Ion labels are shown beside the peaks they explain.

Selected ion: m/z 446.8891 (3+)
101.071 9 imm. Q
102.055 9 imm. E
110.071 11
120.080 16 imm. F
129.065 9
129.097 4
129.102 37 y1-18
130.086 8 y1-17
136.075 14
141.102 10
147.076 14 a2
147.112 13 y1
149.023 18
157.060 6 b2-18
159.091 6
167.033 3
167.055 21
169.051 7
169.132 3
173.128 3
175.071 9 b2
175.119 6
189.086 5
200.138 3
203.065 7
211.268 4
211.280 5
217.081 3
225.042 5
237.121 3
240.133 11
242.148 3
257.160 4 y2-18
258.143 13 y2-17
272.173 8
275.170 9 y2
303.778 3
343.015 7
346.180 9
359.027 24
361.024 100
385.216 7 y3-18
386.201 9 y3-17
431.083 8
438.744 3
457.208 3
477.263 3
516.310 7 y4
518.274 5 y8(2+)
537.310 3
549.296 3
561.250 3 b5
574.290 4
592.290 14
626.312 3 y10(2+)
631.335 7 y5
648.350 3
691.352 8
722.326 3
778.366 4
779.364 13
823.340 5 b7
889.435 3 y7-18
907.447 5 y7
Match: SSEKEFDLQQK (confidence 99%)
Modifications: none
Chemical formula: C57H91N15O22
Explained intensity: 34%
Cleavages seen: 9 of 10
Neutral mass: 1337.645 Da

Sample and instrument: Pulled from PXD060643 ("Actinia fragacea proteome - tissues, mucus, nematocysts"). In terms of species, the sample is from Actinia fragacea. Conditions of this sample: extract: SDT buffer protein extract, trypsin digest. Proteins were digested with trypsin. Precursors were fragmented using HCD; instrument: Q Exactive HF.